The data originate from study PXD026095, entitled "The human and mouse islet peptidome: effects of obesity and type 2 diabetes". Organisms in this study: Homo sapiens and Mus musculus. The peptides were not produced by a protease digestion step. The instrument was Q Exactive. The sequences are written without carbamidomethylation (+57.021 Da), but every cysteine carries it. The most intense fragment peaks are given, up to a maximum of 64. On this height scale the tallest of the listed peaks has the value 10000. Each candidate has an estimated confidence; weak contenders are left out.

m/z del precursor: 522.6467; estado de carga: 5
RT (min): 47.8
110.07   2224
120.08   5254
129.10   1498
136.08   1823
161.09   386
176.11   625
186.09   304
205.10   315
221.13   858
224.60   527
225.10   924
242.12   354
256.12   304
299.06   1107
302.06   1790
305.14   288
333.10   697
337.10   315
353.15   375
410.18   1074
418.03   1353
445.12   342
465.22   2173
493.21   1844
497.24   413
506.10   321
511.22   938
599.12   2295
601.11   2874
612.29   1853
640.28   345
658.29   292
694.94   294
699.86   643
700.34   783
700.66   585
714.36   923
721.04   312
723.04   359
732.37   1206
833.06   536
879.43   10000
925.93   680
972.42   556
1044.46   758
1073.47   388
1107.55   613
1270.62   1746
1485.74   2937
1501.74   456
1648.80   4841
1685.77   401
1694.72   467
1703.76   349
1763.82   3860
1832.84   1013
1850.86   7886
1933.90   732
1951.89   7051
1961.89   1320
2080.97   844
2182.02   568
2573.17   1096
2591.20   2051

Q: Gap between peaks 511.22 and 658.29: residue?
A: Peak-to-peak difference 147.07; matches phenylalanine (F), residue mass 147.07.

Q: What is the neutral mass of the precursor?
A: The value is 2608.197 Da, the product of (m/z − 1.00728) and 5.

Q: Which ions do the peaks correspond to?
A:
mz,ion
879.43,y7
1107.55,y9 +LD
1270.62,y10 +Y
699.86,y11²⁺ +K
1485.74,y12 +S
1648.80,y13 +Y
1763.82,y14 +D
1850.86,y15 +S
925.93,y15²⁺
1951.89,y16 +T
225.10,b2 +HS
353.15,b3 +Q
410.18,b4 +G
511.22,b5 +T
256.12,b5²⁺
658.29,b6 +F
1832.84,y15-H2O
1933.90,y16-H2O
2080.97,y17-H2O
2182.02,y18-H2O
493.21,b5-H2O
640.28,b6-H2O
110.07,immonium H
120.08,immonium F
136.08,immonium Y

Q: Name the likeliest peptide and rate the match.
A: HSQGTFTSDYSKYLDSRRAQDF
Chance of being right: 99%

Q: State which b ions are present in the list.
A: b2, b3, b4, b5 and b6.

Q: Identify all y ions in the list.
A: y7, y9, y10, y11, y12, y13, y14, y15 and y16.

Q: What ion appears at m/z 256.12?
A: At m/z 256.12: b5²⁺, corresponding to the first 5 residues (HSQGT), charge 2+.